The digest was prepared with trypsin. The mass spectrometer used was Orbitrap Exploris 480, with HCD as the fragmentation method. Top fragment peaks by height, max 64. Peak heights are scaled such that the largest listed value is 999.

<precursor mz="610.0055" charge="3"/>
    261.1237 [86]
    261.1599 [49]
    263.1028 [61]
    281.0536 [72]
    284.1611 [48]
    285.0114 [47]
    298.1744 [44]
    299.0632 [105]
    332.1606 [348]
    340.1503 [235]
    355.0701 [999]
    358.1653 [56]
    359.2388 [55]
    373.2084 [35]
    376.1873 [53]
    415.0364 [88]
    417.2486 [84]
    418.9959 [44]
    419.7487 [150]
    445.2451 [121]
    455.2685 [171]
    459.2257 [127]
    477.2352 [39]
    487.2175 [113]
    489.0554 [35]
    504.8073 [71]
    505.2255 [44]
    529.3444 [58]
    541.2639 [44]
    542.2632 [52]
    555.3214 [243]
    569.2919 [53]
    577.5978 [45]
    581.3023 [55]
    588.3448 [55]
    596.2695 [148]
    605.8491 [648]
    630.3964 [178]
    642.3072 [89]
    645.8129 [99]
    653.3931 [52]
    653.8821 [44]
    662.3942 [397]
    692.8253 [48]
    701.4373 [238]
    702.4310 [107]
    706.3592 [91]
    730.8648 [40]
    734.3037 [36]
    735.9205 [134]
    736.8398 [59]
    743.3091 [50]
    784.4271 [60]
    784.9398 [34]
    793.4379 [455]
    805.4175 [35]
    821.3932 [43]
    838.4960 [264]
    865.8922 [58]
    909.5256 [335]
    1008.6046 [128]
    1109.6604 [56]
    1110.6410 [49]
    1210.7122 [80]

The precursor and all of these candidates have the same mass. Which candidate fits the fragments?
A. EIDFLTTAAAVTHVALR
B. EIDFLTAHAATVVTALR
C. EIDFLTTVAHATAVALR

EIDFLTTVAHATAVALR (C). Matches among the b and y ions: 12 for A, 10 for B and 19 for C.

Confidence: 0.99
Fragment assignments: y3 = 359.2388, y5 = 529.3444, y6 = 630.3964, y7 = 701.4373, y8 = 838.4960, y8^2 = 419.7487, y9 = 909.5256, y9^2 = 455.2685, y10 = 1008.6046, y10^2 = 504.8073, y11 = 1109.6604, y11^2 = 555.3214, y12 = 1210.7122, y12^2 = 605.8491, y13^2 = 662.3942, y14^2 = 735.9205, y15^2 = 793.4379, b3 = 358.1653, b4 = 505.2255, y13-H2O^2 = 653.3931, y13-NH3^2 = 653.8821, y15-H2O^2 = 784.4271, y15-NH3^2 = 784.9398, b3-H2O = 340.1503, b4-H2O = 487.2175, a4 = 477.2352, internal FL = 261.1599, internal DF = 263.1028, internal TTVA = 373.2084, internal IDF = 376.1873